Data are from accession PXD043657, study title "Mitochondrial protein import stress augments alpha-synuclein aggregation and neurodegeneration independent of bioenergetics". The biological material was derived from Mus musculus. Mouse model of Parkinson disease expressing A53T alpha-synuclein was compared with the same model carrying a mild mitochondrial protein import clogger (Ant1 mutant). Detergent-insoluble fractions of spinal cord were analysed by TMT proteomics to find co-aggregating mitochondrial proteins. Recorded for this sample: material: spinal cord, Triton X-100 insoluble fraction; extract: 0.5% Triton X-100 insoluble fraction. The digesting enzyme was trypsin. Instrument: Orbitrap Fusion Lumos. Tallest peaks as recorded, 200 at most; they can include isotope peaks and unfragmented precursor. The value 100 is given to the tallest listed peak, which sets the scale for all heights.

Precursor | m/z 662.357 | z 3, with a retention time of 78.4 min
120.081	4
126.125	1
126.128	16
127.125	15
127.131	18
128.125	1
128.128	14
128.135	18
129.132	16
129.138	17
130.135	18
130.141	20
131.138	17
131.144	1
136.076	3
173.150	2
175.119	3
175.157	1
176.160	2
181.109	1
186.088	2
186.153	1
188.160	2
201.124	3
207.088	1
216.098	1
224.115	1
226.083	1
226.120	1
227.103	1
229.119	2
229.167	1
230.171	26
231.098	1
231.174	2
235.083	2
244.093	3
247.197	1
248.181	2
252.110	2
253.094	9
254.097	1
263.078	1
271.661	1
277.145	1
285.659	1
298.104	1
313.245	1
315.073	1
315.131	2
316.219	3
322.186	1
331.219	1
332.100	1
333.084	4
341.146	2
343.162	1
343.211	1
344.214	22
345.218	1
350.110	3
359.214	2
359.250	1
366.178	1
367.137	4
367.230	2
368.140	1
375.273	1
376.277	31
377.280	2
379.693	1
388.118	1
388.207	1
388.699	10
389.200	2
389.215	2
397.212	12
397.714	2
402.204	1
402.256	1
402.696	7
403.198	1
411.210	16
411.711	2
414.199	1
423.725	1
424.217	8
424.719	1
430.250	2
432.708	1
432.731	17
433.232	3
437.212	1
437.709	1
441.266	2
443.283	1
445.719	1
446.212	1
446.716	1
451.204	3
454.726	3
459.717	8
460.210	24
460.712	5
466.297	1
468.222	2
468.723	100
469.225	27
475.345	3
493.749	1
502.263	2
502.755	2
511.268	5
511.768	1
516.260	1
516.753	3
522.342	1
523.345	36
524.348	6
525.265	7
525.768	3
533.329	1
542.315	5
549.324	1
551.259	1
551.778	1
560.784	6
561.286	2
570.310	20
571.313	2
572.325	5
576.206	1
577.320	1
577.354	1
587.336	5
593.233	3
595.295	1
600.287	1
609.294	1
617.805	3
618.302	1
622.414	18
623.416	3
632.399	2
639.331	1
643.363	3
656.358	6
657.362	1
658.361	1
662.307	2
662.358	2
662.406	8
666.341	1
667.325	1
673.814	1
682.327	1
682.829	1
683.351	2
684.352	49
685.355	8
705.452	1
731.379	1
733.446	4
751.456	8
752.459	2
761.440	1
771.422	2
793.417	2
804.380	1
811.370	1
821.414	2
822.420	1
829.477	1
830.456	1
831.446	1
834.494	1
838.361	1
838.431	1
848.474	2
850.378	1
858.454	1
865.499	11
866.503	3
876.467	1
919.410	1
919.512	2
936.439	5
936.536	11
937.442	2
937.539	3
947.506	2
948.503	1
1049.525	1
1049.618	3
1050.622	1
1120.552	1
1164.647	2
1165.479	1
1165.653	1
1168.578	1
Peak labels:
- y1 +K[TMT6plex], 376.277
- y2 +F, 523.345
- y3 +V, 622.414
- y4 +E, 751.456
- y5 +N, 865.499
- y6 +A, 936.536
- y7 +I, 1049.618
- y8 +D, 1164.647
- b1 +[TMT6plex]-N, 344.214
- b2 +P, 441.266
- b3 +E, 570.310
- b4 +N, 684.352
- b5 +H, 821.414
- b5(2+), 411.210
- b6 +D, 936.439
- b6(2+), 468.723
- b7 +I, 1049.525
- b7(2+), 525.265
- b8 +A, 1120.552
- b8(2+), 560.784
- b9(2+) +N, 617.805
- b10(2+) +E, 682.327
- y1-17, 359.250
- y4-18, 733.446
- y4-18(2+), 367.230
- y5-17, 848.474
- y6-17, 919.512
- b4-18, 666.341
- b4-17, 667.325
- b5-17, 804.380
- b5-18(2+), 402.204
- b5-17(2+), 402.696
- b6-17, 919.410
- b6-18(2+), 459.717
- b6-17(2+), 460.210
- b7-18(2+), 516.260
- b7-17(2+), 516.753
- b8-18(2+), 551.778
- b9-17(2+), 609.294
- b10-17(2+), 673.814
- a1, 316.219
- a3, 542.315
- a5, 793.417
- prec-18(3+), 656.358
- prec(3+), 662.358
- internal AN, 186.088
- internal DI-28, 201.124
- internal EN-28, 216.098
- internal NH-28, 224.115
- internal EN-18, 226.083
- internal PE, 227.103
- internal DI, 229.119
- internal EN, 244.093
- internal NH, 252.110
- internal HD, 253.094
- internal ANE, 315.131
- internal PEN, 341.146
- internal NEV, 343.162
- internal HDI, 366.178
- internal NHD, 367.137
- internal DIAN, 414.199
- internal HDIA, 437.212
- internal PENHD, 593.233
- imm(F), 120.081
- whole tag, 230.171
- tag reporter, 126.125
- tag reporter, 126.128
- tag reporter, 127.125
- tag reporter, 127.131
- tag reporter, 128.125
- tag reporter, 128.128
- tag reporter, 128.135
- tag reporter, 129.132
- tag reporter, 129.138
- tag reporter, 130.135
- tag reporter, 130.141
- tag reporter, 131.138
- tag reporter, 131.144
- whole tag+i, 231.174
- internal HD+i, 254.097
- b1+i, 345.218
- internal NHD+i, 368.140
- y1+i, 377.280
- b5-17(2+)+i, 403.198
- b5(2+)+i, 411.711
- b6-17(2+)+i, 460.712
- b6(2+)+i, 469.225
- y2+i, 524.348
- b7(2+)+i, 525.768
- b8(2+)+i, 561.286
- b3+i, 571.313
- b9(2+)+i, 618.302
- y3+i, 623.416
- b10(2+)+i, 682.829
- b4+i, 685.355
- y4+i, 752.459
- b5+i, 822.420
- y5+i, 866.503
- b6+i, 937.442
- y6+i, 937.539
- y7+i, 1050.622
- y8+i, 1165.653
Best hit: [TMT6plex]-NPENHDIANEVFK[TMT6plex] (confidence 99%)
PTMs: a TMT 6/10/11-plex tag on the N-terminus and a TMT 6/10/11-plex tag on K13
Calculated monoisotopic mass: 1984.0420 Da
Matched intensity: 80%
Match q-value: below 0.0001
Protein: Sacsin (Sacs, Q9JLC8)
Taxon: Mus musculus
Measured neutral mass: 1984.049 Da
Likely interfering peptide: [TMT6plex]-NVEAQSTEEM[Oxidation]FVK[TMT6plex]/3 at m/z 662.68, with b2 443.283, y2 475.345, b3 572.325, b4 643.363, b5 771.422, b6 858.454